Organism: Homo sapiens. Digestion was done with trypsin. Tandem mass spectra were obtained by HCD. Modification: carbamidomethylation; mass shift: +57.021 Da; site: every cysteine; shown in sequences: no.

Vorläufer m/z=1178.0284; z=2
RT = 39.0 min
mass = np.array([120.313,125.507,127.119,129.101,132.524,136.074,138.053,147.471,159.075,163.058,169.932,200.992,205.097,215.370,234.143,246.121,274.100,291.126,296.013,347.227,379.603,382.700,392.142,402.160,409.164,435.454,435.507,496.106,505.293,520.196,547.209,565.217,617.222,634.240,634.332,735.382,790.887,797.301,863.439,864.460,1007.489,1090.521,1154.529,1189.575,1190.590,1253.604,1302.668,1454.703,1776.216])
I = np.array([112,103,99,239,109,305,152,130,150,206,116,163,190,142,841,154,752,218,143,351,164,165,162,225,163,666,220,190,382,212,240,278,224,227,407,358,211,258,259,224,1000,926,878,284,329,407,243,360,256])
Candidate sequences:
1. TGDQYSYSSLVM(ox)GSQTESALSK, 0.99
Modifications: oxidation on M12; Formula: C98H155N25O40S; Calculated monoisotopic mass: 2354.0584 Da; Error: -6.9 ppm; Intensity explained: 58%; Protein's organism: Homo sapiens; Observed mass: 2354.042 Da; Residues the ladder does not order: T1-G2, S6-L10, G13-S14, S18-A19, S21-K22
Fragment ions:
| m/z | ion |
|---|---|
| 1007.489 | y10 |
| 1090.521 | y11-CH4SO |
| 1154.529 | y11 |
| 234.143 | y2 |
| 274.100 | b3 |
| 634.332 | y6 |
| 1253.604 | y12 |
| 505.293 | y5 |
| 735.382 | y7 |
| 347.227 | y3 |
| 136.074 | immonium Y |
| 565.217 | b5 |
| 863.439 | y8 |
| 797.301 | b7-H2O |
| 547.209 | b5-H2O |
| 129.101 | y1-H2O |
| 634.240 | b6-H2O |
| 402.160 | b4 |
| 159.075 | b2 |